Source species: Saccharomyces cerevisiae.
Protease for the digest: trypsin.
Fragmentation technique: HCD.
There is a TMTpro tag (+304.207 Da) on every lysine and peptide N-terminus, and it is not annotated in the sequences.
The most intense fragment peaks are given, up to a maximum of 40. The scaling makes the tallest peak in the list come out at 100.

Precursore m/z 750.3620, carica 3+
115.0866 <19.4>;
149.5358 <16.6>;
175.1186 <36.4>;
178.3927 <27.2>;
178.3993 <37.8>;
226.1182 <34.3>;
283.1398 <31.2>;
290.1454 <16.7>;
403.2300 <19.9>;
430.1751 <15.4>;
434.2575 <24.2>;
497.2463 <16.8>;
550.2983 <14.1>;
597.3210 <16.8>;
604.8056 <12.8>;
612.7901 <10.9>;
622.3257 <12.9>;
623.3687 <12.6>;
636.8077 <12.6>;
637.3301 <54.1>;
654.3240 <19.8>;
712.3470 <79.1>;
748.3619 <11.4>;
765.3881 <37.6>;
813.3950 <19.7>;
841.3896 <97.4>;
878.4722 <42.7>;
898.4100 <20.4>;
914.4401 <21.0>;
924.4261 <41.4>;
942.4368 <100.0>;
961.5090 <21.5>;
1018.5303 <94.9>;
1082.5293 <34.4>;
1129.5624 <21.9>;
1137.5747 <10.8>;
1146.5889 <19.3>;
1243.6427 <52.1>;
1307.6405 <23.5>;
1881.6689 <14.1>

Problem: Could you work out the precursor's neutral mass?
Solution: 2248.064 Da, from (m/z − 1.00728) × 3.

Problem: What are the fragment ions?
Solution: y1 (175.12) | internal PQ (226.12) | internal PQG (283.14) | y2 (290.15) | y3 (403.23) | internal PQGM(+15.99) (430.18) | b1 (434.26) | y4 (550.30) | b2 (597.32) | y11-64(2+) (622.33) | y5 (637.33) | y11(2+) (654.32) | b3 (712.35) | y6-17 (748.36) | y6 (765.39) | a4 (813.40) | b4 (841.39) | y7 (878.47) | a5 (914.44) | b5-18 (924.43) | b5 (942.44) | y8-64 (961.51) | y9-64 (1018.53) | y9 (1082.53) | y10-64 (1146.59) | y11-64 (1243.64) | y11 (1307.64)

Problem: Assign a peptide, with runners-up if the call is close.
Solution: EYDETPQGM(+15.99)LQSFLDR (confident)

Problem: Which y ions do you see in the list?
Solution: y1, y2, y3, y4, y5, y6, y7, y9 and y11.

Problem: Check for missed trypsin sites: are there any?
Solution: Missed sites: 0.

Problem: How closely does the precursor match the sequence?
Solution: Using the theoretical m/z of 750.3620, one obtains an error of 0.0 ppm.